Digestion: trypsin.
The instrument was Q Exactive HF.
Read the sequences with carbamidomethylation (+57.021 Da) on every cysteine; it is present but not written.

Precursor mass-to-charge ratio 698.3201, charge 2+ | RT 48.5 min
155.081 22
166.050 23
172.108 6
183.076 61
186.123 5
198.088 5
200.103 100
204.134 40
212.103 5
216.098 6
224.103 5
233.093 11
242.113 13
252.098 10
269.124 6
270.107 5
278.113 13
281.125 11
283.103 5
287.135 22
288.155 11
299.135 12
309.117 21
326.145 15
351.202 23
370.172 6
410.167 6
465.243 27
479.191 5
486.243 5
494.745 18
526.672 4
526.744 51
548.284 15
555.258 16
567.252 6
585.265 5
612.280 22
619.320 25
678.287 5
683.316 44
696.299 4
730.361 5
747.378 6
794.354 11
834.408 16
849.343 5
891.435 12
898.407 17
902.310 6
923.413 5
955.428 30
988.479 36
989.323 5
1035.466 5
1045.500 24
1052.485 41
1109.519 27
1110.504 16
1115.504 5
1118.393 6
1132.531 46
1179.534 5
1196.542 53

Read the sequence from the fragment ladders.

The precursor, m/z 698.3201 with charge state 2+, has neutral mass 1394.626 Da.

y series from the C-terminal end, starting value H2O + H+ (19.018):
y2 204.134: +185.116 = possibly G + K (order not shown)
y3 351.202: +147.068 = F
y4 465.243: +114.041 = N
y5 612.280: +147.037 = M(+15.99)
y6 683.316: +71.036 = A
y8 898.407: +215.091 = possibly N + T, or Q + S (order not shown)
y9 955.428: +57.021 = G
y10 1052.485: +97.057 = P
y12 1196.542: +144.057 = possibly G + S (order not shown)
From the final y ion to the full peptide (MH+): 199.09 = possibly A + Q (order not shown)

The b series is read from the N-terminus and starts from a proton (1.007):
b2 200.103: +199.096 = possibly A + Q (order not shown)
b3 287.135: +87.032 = S
b? 585.265: +298.130 = a gap, not read here

The complement of y 1052.485 lies 57.02 from b 287.135: G
The complement of y 898.407 lies 87.03 from b 585.265: S
The complement of y 683.316 lies 128.06 from b 585.265: Q

The steps fix [gap 199.096]SGPGSQAM(ox)NF[gap 185.116], where a mass stands for residues that they leave open.

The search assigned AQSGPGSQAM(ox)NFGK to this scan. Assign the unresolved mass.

- AQ: calculated 199.096, observed 199.096
- GK: calculated 185.116, observed 185.116
The peptide's calculated mass is 1394.625 Da.

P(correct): 99%
Labelled peaks: b(2) (200.103); b(2)-NH3 (183.076); y(12) (1196.542); y(10)^2 (526.744); y(12)-CH4SO (1132.531); y(6) (683.316); y(10) (1052.485); y(2) (204.134); y(10)-CH4SO (988.479); y(9) (955.428); y(4) (465.243); y(6)-CH4SO (619.320); y(11)-CH4SO (1045.500); y(3) (351.202); b(3) (287.135); y(5) (612.280); internal GP (155.081); y(10)-CH4SO^2 (494.745); y(8) (898.407); y(11)^2 (555.258); y(8)-CH4SO (834.408); y(5)-CH4SO (548.284); b(4)-H2O (326.145); internal SGP (242.113); y(9)-CH4SO (891.435); internal SGPG (299.135); y(7)-NH3 (794.354); internal QSGP (370.172); b(7)-H2O (567.252); y(7)-CH4SO (747.378); b(3)-H2O (269.124); a(2) (172.108); internal QS (216.098); b(3)-NH3 (270.107); b(7) (585.265); internal GPG (212.103); y(2)-H2O (186.123); internal SGP-H2O (224.103); internal QS-H2O (198.088); b(8)-NH3 (696.299)